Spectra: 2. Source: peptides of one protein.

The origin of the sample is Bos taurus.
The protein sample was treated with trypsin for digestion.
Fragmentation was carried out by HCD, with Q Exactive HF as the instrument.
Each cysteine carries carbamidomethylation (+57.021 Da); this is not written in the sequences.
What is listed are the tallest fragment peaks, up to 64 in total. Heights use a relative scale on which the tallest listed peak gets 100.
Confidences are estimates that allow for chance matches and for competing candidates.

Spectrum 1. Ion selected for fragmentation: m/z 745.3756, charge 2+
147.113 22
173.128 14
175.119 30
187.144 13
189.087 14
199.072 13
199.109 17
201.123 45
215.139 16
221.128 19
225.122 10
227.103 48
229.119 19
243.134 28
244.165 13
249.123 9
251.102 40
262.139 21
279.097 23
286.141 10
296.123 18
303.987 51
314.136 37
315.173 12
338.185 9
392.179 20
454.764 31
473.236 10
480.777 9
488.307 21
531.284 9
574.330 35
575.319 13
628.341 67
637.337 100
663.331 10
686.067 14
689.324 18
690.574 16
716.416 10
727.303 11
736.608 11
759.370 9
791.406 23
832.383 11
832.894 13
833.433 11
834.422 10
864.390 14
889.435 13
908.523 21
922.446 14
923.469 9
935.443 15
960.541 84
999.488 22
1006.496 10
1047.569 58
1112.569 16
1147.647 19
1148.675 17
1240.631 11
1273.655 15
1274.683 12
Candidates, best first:
  ESPESPFEVIIDK [99%]
Identified fragments: 147.113 is y1 | 262.139 is y2 | 488.307 is y4 | 716.416 is y6 | 960.541 is y8 | 480.777 is y8(2+) | 1047.569 is y9 | 1273.655 is y11 | 637.337 is y11(2+) | 314.136 is b3 | 199.072 is b2-H2O | 296.123 is b3-H2O | 189.087 is a2 | 286.141 is a3 | 473.236 is int(PFEV)

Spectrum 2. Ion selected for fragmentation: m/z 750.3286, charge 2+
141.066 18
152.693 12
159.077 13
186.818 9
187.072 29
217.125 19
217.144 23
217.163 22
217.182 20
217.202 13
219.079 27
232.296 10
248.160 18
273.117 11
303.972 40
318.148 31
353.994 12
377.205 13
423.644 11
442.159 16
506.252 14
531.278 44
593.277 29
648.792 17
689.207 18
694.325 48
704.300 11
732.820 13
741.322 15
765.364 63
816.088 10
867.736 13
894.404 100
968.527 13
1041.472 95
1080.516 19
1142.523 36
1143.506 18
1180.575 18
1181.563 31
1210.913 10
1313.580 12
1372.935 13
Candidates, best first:
  GEGNTFEATSEETK [99%]
Identified fragments: 248.160 is y2 | 377.205 is y3 | 506.252 is y4 | 593.277 is y5 | 694.325 is y6 | 765.364 is y7 | 894.404 is y8 | 1041.472 is y9 | 1142.523 is y10 | 1313.580 is y12 | 187.072 is b2 | 442.159 is b5-NH3 | 159.077 is a2 | 741.322 is precursor-H2O(2+) | 273.117 is int(GNT)

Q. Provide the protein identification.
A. Reticulon (RTN3, A0AAA9SSQ7).

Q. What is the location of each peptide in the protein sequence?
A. ESPESPFEVIIDK (245-257), GEGNTFEATSEETK (664-677).

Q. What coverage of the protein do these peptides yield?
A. Out of 1028 residues, 27; that is 3%.